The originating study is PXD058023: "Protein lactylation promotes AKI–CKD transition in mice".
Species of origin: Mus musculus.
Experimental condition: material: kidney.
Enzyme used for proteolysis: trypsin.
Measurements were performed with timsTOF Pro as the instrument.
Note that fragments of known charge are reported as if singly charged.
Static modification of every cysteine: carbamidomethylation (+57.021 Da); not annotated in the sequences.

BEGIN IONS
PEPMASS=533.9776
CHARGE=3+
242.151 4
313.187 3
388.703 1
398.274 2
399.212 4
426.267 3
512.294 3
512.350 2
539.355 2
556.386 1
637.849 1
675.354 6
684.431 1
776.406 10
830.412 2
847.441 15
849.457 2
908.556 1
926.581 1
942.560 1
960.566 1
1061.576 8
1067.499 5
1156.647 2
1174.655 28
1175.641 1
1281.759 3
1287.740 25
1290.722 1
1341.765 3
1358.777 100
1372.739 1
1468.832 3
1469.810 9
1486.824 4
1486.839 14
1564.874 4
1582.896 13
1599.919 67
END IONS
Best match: LQAILK(+86.04)ATYIHSR [90%]
Elemental formula: C73H122N20O20
Monoisotopic mass: 1598.9144 Da
Mass error: -2.2 ppm
Matched intensity: 88%
Bond coverage: 10 of 12
Neutral mass: 1598.911 Da
Order not fixed by the main ion series: H11-R13
Fragment matches: 399.21 -> y3, 512.29 -> y4, 675.35 -> y5, 776.41 -> y6, 388.70 -> y6^2+, 847.44 -> y7, 1061.58 -> y8, 1174.66 -> y9, 1287.74 -> y10, 1358.78 -> y11, 1486.84 -> y12, 242.15 -> b2, 313.19 -> b3, 426.27 -> b4, 539.36 -> b5, 830.41 -> y7-NH3, 1156.65 -> y9-H2O, 1341.77 -> y11-NH3, 1468.83 -> y12-H2O, 1469.81 -> y12-NH3, 908.56 -> b8-NH3, 398.27 -> a4, 1599.92 -> p